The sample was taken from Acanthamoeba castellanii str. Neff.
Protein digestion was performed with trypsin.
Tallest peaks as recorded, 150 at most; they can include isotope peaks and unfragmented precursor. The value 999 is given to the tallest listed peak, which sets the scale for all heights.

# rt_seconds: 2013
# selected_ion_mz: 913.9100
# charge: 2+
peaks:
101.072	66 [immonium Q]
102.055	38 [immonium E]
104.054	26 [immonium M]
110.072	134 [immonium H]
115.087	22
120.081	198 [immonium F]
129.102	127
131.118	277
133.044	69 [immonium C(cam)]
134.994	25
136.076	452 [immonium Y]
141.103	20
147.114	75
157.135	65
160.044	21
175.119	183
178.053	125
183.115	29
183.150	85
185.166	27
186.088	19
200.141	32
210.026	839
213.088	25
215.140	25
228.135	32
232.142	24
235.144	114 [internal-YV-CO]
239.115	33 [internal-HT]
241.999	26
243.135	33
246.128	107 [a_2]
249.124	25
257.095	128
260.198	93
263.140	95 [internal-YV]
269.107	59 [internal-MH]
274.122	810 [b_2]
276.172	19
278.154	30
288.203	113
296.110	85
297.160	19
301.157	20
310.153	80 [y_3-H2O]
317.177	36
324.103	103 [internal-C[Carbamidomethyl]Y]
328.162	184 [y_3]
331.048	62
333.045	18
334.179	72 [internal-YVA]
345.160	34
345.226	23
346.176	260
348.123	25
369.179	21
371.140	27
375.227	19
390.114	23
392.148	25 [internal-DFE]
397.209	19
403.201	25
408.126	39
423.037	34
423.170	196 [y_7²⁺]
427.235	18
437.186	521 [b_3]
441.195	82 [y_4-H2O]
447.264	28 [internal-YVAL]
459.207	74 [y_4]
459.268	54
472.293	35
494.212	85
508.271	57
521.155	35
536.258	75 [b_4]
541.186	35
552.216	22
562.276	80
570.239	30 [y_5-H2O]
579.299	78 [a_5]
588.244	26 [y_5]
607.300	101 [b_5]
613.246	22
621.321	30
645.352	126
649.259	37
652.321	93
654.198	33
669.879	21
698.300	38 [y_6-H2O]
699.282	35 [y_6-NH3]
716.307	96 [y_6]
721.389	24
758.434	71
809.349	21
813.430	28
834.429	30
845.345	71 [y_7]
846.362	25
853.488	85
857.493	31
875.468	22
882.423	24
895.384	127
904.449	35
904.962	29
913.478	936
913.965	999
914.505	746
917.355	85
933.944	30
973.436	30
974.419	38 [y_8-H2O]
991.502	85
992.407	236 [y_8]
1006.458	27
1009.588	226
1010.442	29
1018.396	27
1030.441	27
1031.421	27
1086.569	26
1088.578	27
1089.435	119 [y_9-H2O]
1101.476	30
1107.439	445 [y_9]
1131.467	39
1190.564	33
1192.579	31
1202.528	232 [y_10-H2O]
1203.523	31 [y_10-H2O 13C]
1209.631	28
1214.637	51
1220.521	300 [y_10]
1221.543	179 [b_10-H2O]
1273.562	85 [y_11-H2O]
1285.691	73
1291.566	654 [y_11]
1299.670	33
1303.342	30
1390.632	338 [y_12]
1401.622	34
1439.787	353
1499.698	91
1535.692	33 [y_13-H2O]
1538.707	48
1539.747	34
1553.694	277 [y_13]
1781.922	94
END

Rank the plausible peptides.
LC[Carbamidomethyl]YVALDFEQEMHTA
Match probability: 99%

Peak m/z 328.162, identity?
m/z 328.162 is y_3: the last 3 residues (HTA), charge 1+.

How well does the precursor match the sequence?
The computed m/z is 913.9080; the error is therefore +2.2 ppm.

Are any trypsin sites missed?
No.

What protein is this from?
Actin-1, putative (ACA1_036280, L8HCZ7), residues 216 to 230; it is shared, with other genes numbering 2.